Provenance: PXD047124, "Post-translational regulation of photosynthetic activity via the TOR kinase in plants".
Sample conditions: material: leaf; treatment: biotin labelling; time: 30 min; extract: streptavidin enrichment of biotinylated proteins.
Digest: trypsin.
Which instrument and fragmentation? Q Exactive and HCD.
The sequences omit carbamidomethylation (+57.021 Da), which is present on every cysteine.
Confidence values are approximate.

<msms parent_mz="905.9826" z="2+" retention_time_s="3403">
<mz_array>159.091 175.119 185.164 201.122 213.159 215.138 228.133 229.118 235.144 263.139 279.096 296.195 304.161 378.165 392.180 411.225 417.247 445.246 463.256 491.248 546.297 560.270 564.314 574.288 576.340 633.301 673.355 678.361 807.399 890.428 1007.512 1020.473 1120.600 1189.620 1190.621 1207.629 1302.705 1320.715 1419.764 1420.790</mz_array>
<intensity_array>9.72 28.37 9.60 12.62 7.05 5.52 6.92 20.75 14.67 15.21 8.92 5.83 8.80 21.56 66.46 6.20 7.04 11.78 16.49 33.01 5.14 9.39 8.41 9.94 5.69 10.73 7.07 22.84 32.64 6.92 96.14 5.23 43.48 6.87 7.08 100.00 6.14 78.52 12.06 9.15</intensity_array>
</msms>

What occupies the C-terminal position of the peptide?
R, arginine.

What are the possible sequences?
LDYVLSLTVENFLER (confidence 99%)

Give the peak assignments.
175.12 -> y1+ | 304.16 -> y2+ | 417.25 -> y3+ | 564.31 -> y4+ | 678.36 -> y5+ | 807.40 -> y6+ | 1007.51 -> y8+ | 1120.60 -> y9+ | 1207.63 -> y10+ | 1320.72 -> y11+ | 229.12 -> b2+ | 392.18 -> b3+ | 491.25 -> b4+ | 546.30 -> y4-H2O+ | 1189.62 -> y10-H2O+ | 1302.71 -> y11-H2O+ | 673.36 -> b6-H2O+ | 201.12 -> a2+ | 463.26 -> a4+ | 185.16 -> int VL-CO | 213.16 -> int VL | 215.14 -> int LT | 235.14 -> int YV-CO | 263.14 -> int YV | 279.10 -> int DY | 378.17 -> int DYV | 1190.62 -> y10-H2O+ M+1

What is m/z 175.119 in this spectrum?
m/z 175.119 = y1+; the last residue (R), charge 1+.